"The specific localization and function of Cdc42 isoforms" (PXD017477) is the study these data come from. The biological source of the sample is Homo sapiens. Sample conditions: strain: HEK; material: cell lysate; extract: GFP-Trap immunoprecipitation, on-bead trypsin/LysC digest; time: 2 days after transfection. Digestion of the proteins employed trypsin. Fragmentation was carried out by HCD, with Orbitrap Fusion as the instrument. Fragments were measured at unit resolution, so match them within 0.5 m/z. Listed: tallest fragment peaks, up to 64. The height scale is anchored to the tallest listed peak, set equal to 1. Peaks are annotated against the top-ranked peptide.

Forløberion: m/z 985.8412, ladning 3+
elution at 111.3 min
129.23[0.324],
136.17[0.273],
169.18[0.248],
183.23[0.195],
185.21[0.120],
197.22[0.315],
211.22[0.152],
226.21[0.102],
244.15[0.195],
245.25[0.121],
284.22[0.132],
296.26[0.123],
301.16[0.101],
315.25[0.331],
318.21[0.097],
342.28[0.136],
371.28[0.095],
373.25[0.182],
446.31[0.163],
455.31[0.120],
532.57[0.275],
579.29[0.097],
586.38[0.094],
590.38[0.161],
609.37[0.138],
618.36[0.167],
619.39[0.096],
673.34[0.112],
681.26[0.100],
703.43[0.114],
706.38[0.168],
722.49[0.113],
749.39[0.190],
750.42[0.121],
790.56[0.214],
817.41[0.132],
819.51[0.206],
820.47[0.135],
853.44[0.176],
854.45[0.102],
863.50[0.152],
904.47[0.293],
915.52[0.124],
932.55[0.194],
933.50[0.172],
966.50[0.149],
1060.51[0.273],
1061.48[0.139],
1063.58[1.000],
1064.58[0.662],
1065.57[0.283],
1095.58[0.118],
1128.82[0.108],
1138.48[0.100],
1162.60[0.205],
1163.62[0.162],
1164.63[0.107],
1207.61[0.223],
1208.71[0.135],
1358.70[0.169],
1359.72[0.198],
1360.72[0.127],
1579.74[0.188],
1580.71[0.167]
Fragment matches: 315.25 y_3 +PAK | 446.31 y_4 +M | 609.37 y_5 +Y | 722.49 y_6 +L | 853.44 y_7 +M | 966.50 y_8 +L | 1063.58 y_9 +P | 532.57 y_9++ | 1162.60 y_10 +V | 1358.70 y_12 +PV | 371.28 b_3 +LKE | 706.38 b_6 +MGF | 819.51 b_7 +I | 932.55 b_8 +I | 1095.58 b_9 +Y | 129.23 y_1-H2O | 915.52 b_8-NH3 | 1579.74 b_14-H2O | 790.56 b_14-H2O++ | 136.17 imm Y | 820.47 b_7 13C | 854.45 y_7 13C | 1064.58 y_9 13C | 1163.62 y_10 13C | 1580.71 b_14-H2O 13C
Peptide candidates:
1) LKEMGFIIYGNEDSPVVPLMLYMPAK (98%)
Elemental formula: C137H215N29O37S3
Calculated monoisotopic mass: 2954.4996 Da
Mass error: +0.7 ppm
Matched intensity: 49%
Protein: Serine palmitoyltransferase 2 (SPTLC2, O15270)
Protein positions: 453-478